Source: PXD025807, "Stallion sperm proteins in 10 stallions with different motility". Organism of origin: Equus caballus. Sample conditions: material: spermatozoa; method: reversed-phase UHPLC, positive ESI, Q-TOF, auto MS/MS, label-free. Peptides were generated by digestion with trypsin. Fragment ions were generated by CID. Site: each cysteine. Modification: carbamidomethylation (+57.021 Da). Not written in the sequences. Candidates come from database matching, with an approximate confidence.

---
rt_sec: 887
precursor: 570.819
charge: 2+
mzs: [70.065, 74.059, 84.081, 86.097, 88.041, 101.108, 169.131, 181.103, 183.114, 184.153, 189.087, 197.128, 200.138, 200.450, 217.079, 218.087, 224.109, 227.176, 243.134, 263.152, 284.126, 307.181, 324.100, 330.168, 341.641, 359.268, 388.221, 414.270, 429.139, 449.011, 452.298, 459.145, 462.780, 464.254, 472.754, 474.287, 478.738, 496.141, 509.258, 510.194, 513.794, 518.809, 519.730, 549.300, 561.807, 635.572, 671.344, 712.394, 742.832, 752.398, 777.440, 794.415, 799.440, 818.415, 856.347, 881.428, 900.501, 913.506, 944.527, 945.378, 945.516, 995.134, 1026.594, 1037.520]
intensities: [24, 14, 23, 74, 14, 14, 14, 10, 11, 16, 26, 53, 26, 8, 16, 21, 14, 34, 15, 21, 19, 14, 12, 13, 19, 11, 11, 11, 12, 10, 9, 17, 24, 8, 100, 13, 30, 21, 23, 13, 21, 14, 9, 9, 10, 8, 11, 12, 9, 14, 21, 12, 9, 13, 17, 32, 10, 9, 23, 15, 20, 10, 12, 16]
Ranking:
#1 SELVHTDVIK, probability 98%
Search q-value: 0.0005; Source protein: Dynein axonemal intermediate chain 1 (DNAI1, A0A9L0SDC8); Protein positions: 460-469; Organism: Equus caballus; Precursor neutral mass: 1139.623 Da; Residues the ladder does not order: S1-E2, H5-T6, I9-K10
Fragment assignments: {"359.268": "y3 +VIK", "474.287": "y4 +D", "712.394": "y6 +HT", "462.780": "y8^2 +LV", "217.079": "b2 +SE", "330.168": "b3 +L", "881.428": "b8", "189.087": "a2", "561.807": "parent-H2O^2", "74.059": "imm T", "84.081": "imm K-NH3", "86.097": "imm L/I", "101.108": "imm K"}